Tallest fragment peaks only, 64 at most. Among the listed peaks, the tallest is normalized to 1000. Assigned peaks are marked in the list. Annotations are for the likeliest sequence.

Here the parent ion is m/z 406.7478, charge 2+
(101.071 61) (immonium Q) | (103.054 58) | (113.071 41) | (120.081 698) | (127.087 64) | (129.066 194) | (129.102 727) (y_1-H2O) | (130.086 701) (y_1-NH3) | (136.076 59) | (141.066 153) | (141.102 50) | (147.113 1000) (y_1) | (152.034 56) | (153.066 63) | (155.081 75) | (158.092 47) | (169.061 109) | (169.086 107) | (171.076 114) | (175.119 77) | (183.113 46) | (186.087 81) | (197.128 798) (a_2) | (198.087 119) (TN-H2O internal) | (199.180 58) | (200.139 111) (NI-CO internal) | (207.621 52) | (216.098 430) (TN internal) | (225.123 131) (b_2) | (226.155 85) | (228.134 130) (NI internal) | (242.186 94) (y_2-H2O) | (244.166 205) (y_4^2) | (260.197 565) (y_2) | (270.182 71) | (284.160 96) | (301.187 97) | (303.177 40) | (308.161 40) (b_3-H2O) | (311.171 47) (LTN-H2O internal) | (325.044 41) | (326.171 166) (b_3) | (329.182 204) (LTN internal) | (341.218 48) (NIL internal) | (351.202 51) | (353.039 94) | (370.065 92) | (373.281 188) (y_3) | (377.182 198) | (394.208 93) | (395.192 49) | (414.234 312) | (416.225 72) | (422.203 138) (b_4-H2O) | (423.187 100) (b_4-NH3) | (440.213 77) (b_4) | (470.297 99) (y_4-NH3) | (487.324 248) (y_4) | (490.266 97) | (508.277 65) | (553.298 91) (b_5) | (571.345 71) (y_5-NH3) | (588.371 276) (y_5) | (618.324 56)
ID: [-17.0265]-QLTNILK [0.99]
Elemental formula: C37H65N9O11
Mass error: +0.9 ppm
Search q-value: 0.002
Source protein: ATPase family AAA domain-containing protein 2 (Atad2, Q8CDM1)
Protein positions: 981-987
Stretches of unproven order: Q1-L2

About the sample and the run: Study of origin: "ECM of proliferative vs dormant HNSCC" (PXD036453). Species in the dataset: Homo sapiens and Mus musculus. Sample details: strain: HEp3; material: tumor xenograft; health: head and neck squamous cell carcinoma; tumor state: proliferative; extract: decellularized ECM-enriched insoluble fraction. Proteins were subjected to digestion with trypsin. Acquired on LTQ Orbitrap Velos.